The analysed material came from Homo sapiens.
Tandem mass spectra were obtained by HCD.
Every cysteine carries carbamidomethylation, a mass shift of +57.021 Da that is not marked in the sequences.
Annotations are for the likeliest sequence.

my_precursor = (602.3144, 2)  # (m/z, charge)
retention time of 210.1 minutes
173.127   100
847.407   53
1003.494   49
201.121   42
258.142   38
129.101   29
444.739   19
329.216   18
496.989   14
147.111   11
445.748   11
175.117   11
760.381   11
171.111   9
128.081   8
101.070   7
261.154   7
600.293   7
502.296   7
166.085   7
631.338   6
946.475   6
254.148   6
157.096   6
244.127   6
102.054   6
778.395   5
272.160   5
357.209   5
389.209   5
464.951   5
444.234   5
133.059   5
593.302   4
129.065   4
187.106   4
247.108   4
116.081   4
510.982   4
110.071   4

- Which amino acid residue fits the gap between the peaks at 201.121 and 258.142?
  The separation is 57.021, consistent with glycine (G) at residue mass 57.021.

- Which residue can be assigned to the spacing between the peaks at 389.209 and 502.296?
  The separation is 113.087, consistent with leucine or isoleucine (L/I) at residue mass 113.084.

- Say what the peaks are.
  {"147.111": "y1", "261.154": "y2", "389.209": "y3", "502.296": "y4", "631.338": "y5", "760.381": "y6", "847.407": "y7", "946.475": "y8", "1003.494": "y9", "201.121": "b2", "258.142": "b3", "357.209": "b4", "129.101": "y1-H2O", "244.127": "y2-NH3", "173.127": "a2", "329.216": "a4", "593.302": "p-H2O++", "157.096": "int. GV", "171.111": "int. LG", "187.106": "int. VS", "101.070": "Q immonium", "102.054": "E immonium"}

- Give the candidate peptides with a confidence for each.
  SLGVSEELQNK
Reliability: very high, 99%

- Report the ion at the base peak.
  m/z 173.127: a2, the first 2 residues (SL), charge 1+, minus CO.